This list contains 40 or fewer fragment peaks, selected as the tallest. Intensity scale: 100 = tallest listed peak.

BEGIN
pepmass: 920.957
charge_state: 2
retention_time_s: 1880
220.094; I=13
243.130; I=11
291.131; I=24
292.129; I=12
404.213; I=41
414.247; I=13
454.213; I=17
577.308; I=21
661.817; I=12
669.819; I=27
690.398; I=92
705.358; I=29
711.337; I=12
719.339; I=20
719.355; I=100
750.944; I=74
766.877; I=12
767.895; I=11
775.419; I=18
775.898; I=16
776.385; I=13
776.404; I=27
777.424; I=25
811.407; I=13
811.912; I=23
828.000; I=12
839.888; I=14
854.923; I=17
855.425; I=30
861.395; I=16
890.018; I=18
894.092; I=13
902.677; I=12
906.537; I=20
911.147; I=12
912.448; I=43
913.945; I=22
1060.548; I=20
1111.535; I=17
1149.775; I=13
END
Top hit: RVSAYISWM[Oxidation]NNVIASN
Chance of being right: 0.98
Elemental formula: C80H125N23O25S | Calculated monoisotopic mass: 1839.8938 Da | Intensity explained: 56% | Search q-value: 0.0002 | From protein: Chymotrypsin-like elastase family member 1 (Cela1, Q91X79) | Location: 251-266
Annotated peaks: y2+ 220.094, y3+ 291.131, y4+ 404.213, b4+ 414.247, b5+ 577.308, b6+ 690.398, b7+ 777.424, b11++ 669.819, b12++ 719.355, b13++ 775.898, b14++ 811.407, b15++ 854.923, b13-H2O++ 766.877, precursor-NH3++ 912.448, b13++ M+1 776.404, b14++ M+1 811.912, b15++ M+1 855.425

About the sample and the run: Species of origin: Mus musculus. Sample details: material: pancreas; extract: endogenous peptide extract. No digest: the peptides were measured without adding a protease. The mass spectrometer was timsTOF HT.